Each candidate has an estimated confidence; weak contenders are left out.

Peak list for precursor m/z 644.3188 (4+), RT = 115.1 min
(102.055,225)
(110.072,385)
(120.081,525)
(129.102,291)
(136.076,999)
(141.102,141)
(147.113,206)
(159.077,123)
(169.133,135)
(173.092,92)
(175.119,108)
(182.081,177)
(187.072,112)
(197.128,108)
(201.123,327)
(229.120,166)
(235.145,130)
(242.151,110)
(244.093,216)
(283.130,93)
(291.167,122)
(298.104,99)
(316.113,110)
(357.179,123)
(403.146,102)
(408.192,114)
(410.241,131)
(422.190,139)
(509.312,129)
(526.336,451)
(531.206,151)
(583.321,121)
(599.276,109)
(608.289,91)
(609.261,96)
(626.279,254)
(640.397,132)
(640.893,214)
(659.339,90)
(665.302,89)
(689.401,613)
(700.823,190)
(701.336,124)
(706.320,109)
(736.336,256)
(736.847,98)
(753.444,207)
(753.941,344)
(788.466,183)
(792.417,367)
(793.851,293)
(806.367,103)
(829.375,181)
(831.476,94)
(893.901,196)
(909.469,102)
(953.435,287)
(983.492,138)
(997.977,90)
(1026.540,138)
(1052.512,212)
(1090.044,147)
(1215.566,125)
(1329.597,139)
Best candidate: K[Carbamidomethyl]GALVYVEADAANYVFERDDGSK
P(correct): 50%
Other possibilities: [Carbamidomethyl]-KGALVYVEADAANYVFERDDGSK, 25%
The peaks do not settle the modification site.
Labelled peaks for the first candidate: 147.11 [y1] | 291.17 [y3] | 806.37 [y7] | 953.44 [y8] | 1052.51 [y9] | 1215.57 [y10] | 608.29 [y10++] | 1329.60 [y11] | 665.30 [y11++] | 700.82 [y12++] | 736.34 [y13++] | 793.85 [y14++] | 829.38 [y15++] | 893.90 [y16++] | 526.34 [b5] | 689.40 [b6] | 788.47 [b7] | 129.10 [y1-H2O] | 599.28 [y10-H2O++] | 410.24 [b4-NH3] | 509.31 [b5-NH3] | 159.08 [internal AD-CO] | 187.07 [internal AD] | 201.12 [internal VE-CO] | 229.12 [internal VE] | 242.15 [internal GAL] | 298.10 [internal EAD-H2O] | 316.11 [internal EAD] | 102.06 [imm(E)] | 120.08 [imm(F)] | 136.08 [imm(Y)]

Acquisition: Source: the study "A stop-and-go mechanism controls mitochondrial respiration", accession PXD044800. The sample was sourced from Saccharomyces cerevisiae. Proteins were digested with trypsin. For these measurements the instrument was Orbitrap Exploris 480.